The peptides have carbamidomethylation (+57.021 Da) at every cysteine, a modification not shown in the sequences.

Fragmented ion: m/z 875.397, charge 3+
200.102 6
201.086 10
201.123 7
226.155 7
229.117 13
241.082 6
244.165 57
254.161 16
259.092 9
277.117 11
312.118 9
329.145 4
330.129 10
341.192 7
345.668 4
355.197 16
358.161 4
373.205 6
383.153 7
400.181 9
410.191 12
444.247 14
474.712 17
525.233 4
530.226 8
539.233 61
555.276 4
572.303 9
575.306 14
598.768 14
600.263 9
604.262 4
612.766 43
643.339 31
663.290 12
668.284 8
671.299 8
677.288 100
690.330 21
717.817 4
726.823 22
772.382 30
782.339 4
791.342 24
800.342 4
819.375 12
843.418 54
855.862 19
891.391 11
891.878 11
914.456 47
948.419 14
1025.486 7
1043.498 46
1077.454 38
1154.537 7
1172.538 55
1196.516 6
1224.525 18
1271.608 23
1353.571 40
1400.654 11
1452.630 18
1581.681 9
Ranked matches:
#1 RPSPHDEEEFEVEEAAEAQAEPK	firm
Modified residues: none; Molecular formula: C111H166N30O44; Theoretical neutral mass: 2623.1674 Da; Intensity explained: 93%; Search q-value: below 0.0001
Assignments: 200.10 is int AQ | 201.09 is int EA | 201.12 is int EV-CO | 226.16 is y2-H2O | 229.12 is int EV | 241.08 is int EE-H2O | 244.17 is y2 | 254.16 is b2 | 259.09 is int EE | 277.12 is int EF | 312.12 is int EEA-H2O | 329.15 is int EAQ | 330.13 is int EEA | 341.19 is b3 | 345.67 is b6²⁺ | 355.20 is y3-H2O | 358.16 is int EVE | 373.21 is y3 | 400.18 is int AEAQ | 410.19 is b7²⁺ | 444.25 is y4 | 474.71 is b8²⁺ | 530.23 is b9-H2O²⁺ | 539.23 is b9²⁺ | 555.28 is y5-NH3 | 572.30 is y5 | 575.31 is b5 | 612.77 is b10²⁺ | 643.34 is y6 | 668.28 is b11-H2O²⁺ | 677.29 is b11²⁺ | 690.33 is b6 | 717.82 is b12-H2O²⁺ | 726.82 is b12²⁺ | 772.38 is y7 | 782.34 is b13-H2O²⁺ | 791.34 is b13²⁺ | 819.38 is b7 | 843.42 is y8 | 855.86 is b14²⁺ | 891.39 is b15²⁺ | 914.46 is y9 | 948.42 is b8 | 1025.49 is y10-H2O | 1043.50 is y10 | 1077.45 is b9 | 1154.54 is y11-H2O | 1172.54 is y11 | 1224.53 is b10 | 1271.61 is y12 | 1353.57 is b11 | 1400.65 is y13 | 1452.63 is b12 | 1581.68 is b13

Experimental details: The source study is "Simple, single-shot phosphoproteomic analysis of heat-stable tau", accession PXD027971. Species in the dataset: Macaca mulatta and Rattus norvegicus. Sample details: material: dorsolateral prefrontal cortex; time: 7 years of age; age group: young; extract: heat-stable fraction, total lysate (unenriched). Protein cleavage by trypsin. Acquired on Q Exactive.